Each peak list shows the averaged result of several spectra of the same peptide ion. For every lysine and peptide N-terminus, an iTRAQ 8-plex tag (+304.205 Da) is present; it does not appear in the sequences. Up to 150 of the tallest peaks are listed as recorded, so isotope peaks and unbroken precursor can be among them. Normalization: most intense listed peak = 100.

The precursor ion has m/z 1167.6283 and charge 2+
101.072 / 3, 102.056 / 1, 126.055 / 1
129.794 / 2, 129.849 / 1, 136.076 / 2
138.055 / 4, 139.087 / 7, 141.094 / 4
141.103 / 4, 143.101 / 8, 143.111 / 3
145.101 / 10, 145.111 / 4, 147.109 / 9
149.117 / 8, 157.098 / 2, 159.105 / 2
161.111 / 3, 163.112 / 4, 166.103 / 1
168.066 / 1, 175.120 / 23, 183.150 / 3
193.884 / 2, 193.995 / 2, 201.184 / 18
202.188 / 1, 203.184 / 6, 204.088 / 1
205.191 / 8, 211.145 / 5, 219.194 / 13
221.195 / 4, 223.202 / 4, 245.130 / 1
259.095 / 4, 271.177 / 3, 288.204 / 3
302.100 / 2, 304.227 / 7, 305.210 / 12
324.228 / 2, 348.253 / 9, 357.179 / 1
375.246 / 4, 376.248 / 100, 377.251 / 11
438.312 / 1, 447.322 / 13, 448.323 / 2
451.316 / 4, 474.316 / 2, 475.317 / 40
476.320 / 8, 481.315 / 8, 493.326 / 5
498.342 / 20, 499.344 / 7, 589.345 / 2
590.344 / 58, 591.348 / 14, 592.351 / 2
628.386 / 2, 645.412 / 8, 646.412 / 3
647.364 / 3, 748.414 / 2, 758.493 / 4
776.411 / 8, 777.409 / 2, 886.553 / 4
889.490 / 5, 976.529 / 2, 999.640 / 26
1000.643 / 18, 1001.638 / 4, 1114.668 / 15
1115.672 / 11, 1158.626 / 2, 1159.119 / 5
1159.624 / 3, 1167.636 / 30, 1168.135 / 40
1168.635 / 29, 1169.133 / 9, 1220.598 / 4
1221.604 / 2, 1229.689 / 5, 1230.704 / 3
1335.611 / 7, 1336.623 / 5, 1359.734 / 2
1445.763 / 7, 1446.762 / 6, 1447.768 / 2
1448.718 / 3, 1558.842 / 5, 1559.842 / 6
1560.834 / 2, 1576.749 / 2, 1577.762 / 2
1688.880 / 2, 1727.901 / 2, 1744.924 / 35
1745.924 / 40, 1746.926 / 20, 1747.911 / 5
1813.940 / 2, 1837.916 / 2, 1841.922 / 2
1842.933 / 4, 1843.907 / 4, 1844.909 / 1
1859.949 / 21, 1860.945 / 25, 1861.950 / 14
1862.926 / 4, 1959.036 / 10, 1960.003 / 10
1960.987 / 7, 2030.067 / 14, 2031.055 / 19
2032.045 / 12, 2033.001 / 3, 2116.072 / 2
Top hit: AVN(deam)GELSEDDIQLFPLLR
Confidence in the match: 99%
Modified residues: deamidation on N3
Molecular formula: C97[13C]7H168N25[15N]O34
Calculated mass: 2333.2421 Da
Matched intensity: 82%
Protein's organism: Escherichia coli
Fragment matches:
mz,ion
101.07,immonium Q
102.06,immonium E
175.12,y1
183.15,int(PL-CO)
211.15,int(PL)
245.13,int(FP)
271.18,y2-NH3
288.20,y2
302.10,int(N(deam)GE)
305.21,whole tag
324.23,int(PLL)
348.25,a1
357.18,int(DIQ)
376.25,b1
377.25,b1 isotope
447.32,a2
448.32,a2 isotope
475.32,b2
476.32,b2 isotope
481.32,y4-NH3
498.34,y4
499.34,y4 isotope
590.34,b3
591.35,b3 isotope
592.35,b3 2nd isotope
628.39,y5-NH3
645.41,y5
646.41,y5 isotope
647.36,b4
748.41,a5
758.49,y6
776.41,b5
777.41,b5 isotope
886.55,y7
889.49,b6
976.53,b7
999.64,y8
1000.64,y8 isotope
1001.64,y8 2nd isotope
1114.67,y9
1115.67,y9 isotope
1158.63,precursor-H2O++
1159.12,precursor-NH3++
1159.62,precursor-NH3++ isotope
1167.64,precursor++
1168.14,precursor++ isotope
1168.64,precursor++ 2nd isotope
1169.13,precursor++ 3rd isotope
1220.60,b9
1221.60,b9 isotope
1229.69,y10
1230.70,y10 isotope
1335.61,b10
1336.62,b10 isotope
1445.76,y12
1446.76,y12 isotope
1447.77,y12 2nd isotope
1448.72,b11
1558.84,y13
1559.84,y13 isotope
1560.83,y13 2nd isotope
1576.75,b12
1577.76,b12 isotope
1727.90,y15-NH3
1744.92,y15
1745.92,y15 isotope
1746.93,y15 2nd isotope
1747.91,y15 3rd isotope
1841.92,y16-H2O
1842.93,y16-NH3
1843.91,y16-NH3 isotope
1844.91,y16-NH3 2nd isotope
1859.95,y16
1860.95,y16 isotope
1861.95,y16 2nd isotope
1862.93,y16 3rd isotope
1959.04,y17
2030.07,b16-NH3
2031.06,b16-NH3 isotope
2032.05,b16-NH3 2nd isotope

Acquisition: Sample: Escherichia coli. MS2 fragmentation method: HCD.